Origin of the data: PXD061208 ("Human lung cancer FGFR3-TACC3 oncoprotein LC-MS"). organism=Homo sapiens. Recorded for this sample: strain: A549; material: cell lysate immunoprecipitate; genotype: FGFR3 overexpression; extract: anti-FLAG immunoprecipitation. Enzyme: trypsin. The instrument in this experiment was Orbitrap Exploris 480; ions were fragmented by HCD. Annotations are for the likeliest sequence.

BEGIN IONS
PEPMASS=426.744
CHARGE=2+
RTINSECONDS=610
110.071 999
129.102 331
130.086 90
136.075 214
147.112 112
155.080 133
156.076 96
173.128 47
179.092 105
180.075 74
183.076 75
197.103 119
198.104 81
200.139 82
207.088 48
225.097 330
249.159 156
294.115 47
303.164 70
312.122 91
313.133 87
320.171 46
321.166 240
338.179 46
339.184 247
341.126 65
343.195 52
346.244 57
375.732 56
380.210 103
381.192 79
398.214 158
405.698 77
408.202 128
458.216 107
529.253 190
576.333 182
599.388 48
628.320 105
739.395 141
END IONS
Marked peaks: 147.112 = y1 +K, 346.244 = y3 +AK, 576.333 = y5 +TE, 739.395 = y6 +Y, 129.102 = y1-H2O, 130.086 = y1-NH3, 249.159 = a2, 136.075 = imm. Y
Suggested sequence: IYTEAKK [95%]
PTMs: none
Calculated monoisotopic mass: 851.4753 Da
Explained intensity: 23%
Cleavages seen: 4 of 6
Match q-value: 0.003
Taxon: Homo sapiens
Measured neutral mass: 851.473 Da